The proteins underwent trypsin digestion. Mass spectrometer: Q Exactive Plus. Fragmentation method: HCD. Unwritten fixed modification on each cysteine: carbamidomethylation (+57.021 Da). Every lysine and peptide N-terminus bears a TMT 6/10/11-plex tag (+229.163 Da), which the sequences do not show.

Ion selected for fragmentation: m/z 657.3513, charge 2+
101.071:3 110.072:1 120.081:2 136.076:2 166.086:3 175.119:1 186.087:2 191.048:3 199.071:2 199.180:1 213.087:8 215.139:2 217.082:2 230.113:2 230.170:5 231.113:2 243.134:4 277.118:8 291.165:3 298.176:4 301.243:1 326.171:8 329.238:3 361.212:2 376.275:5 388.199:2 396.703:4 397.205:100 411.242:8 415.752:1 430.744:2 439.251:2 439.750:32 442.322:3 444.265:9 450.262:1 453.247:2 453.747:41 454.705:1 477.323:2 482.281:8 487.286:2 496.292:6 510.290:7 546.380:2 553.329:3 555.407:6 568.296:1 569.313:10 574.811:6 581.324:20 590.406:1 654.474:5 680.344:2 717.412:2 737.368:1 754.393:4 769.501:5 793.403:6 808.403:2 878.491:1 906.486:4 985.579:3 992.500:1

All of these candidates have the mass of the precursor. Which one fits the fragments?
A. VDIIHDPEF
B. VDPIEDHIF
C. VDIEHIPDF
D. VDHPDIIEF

VDHPDIIEF, candidate D. b and y ions with a match: 5 for A, 4 for B, 4 for C and 10 for D.

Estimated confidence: 99%
Interpreted peaks: y1 = 166.086; b1 = 329.238; b2 = 444.265; b3 = 581.324; b5 = 793.403; b5(2+) = 397.205; b6 = 906.486; b6(2+) = 453.747; b7(2+) = 510.290; b8(2+) = 574.811; y2-H2O = 277.118; b5-H2O(2+) = 388.199; a1 = 301.243; a3 = 553.329; a6 = 878.491; int PD = 213.087; int IE-CO = 215.139; int IE = 243.134; int PDI = 326.171; int PDII = 439.251; int PDIIE = 568.296; imm(H) = 110.072; imm(F) = 120.081; cleaved tag = 230.170